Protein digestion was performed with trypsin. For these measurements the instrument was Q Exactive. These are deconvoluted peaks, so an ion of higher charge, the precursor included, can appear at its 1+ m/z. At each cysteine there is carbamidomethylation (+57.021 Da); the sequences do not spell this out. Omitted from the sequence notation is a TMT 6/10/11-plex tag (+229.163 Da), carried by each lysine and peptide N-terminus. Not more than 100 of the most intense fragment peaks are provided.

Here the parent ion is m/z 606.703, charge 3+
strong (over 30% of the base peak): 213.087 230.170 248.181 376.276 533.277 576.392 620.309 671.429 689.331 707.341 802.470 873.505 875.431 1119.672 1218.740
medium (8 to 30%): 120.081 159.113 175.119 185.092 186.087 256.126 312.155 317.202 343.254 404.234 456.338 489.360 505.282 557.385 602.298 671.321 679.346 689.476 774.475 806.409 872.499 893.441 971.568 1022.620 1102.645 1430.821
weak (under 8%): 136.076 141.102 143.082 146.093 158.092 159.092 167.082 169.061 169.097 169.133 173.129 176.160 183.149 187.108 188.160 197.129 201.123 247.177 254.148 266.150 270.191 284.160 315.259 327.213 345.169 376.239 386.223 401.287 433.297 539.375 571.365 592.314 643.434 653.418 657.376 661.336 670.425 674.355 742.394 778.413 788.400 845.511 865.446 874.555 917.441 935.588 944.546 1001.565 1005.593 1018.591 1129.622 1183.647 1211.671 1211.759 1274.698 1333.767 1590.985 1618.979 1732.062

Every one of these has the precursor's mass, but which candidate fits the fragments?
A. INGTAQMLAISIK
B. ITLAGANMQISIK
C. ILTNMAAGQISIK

C, that is, ILTNMAAGQISIK. In terms of matched b and y ions, the counts are 6 for A, 8 for B and 14 for C.

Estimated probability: 99%
Annotation:
230.17	whole tag
315.26	a1
343.25	b1
376.28	y1
456.34	b2
489.36	y2
539.38	b3-H2O
557.39	b3
576.39	y3
643.43	a4
653.42	b4-H2O
671.43	b4
689.48	y4
774.48	a5
802.47	b5
845.51	a6
873.51	b6
874.56	y6
944.55	b7
1001.57	b8
1129.62	b9